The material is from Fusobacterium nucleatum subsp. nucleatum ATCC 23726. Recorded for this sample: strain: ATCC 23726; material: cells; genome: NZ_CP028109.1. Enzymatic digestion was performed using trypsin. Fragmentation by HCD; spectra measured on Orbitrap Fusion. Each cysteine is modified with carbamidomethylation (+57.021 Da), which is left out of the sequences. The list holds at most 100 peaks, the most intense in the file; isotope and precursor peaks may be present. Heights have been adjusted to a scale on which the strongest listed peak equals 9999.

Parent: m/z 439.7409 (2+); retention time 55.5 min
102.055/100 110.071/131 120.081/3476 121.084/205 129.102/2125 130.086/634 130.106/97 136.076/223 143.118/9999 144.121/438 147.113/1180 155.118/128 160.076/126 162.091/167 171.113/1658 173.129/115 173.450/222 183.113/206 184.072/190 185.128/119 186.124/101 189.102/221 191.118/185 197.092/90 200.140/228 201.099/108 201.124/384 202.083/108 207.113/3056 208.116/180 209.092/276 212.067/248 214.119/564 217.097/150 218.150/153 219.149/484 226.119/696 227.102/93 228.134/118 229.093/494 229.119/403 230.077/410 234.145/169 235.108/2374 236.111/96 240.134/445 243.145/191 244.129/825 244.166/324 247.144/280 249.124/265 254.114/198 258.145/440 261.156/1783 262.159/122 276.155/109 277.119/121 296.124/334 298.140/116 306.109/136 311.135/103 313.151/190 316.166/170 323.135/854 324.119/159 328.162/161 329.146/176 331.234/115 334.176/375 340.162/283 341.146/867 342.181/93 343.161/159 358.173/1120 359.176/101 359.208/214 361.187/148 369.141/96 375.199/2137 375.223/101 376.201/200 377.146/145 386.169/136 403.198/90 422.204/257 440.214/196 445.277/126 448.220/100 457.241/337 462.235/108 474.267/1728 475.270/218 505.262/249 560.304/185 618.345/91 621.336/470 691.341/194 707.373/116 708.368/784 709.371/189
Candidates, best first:
#1 GLSFVNNK (99%)
Chemical formula: C39H63N11O12 | Organism: Fusobacterium nucleatum | Precursor neutral mass: 877.467 Da | Stretches of unproven order: G1-L2
Assignments: 143.118 a2, 120.081 immonium F, 207.113 SF-CO internal, 235.108 SF internal, 375.199 y3, 129.102 y1-H2O, 261.156 y2, 474.267 y4, 171.113 b2, 147.113 y1, 358.173 y3-NH3, 244.129 y2-NH3, 708.368 y6, 130.086 y1-NH3, 214.119 VN internal, 229.093 NN internal, 219.149 FV-CO internal, 621.336 y5, 240.134 b3-H2O, 258.145 b3, 144.121 a2 13C, 201.124 LS internal, 334.176 SFV internal, 457.241 y4-NH3, 247.144 FV internal, 475.270 y4 13C, 183.113 LS-H2O internal, 121.084 immonium F 13C, 376.201 y3 13C, 691.341 y6-NH3, 243.145 y2-H2O, 709.371 y6 13C, 208.116 SF-CO internal 13C, 316.166 SFV-H2O internal, 328.162 VNN internal, 217.097 SF-H2O internal, 361.187 FVN internal, 262.159 y2 13C, 173.129 LS-CO internal, 201.099 NN-CO internal, 186.124 VN-CO internal, 359.176 y3-NH3 13C, 448.220 SFVN internal, 130.106 y1-H2O 13C, 236.111 SF internal 13C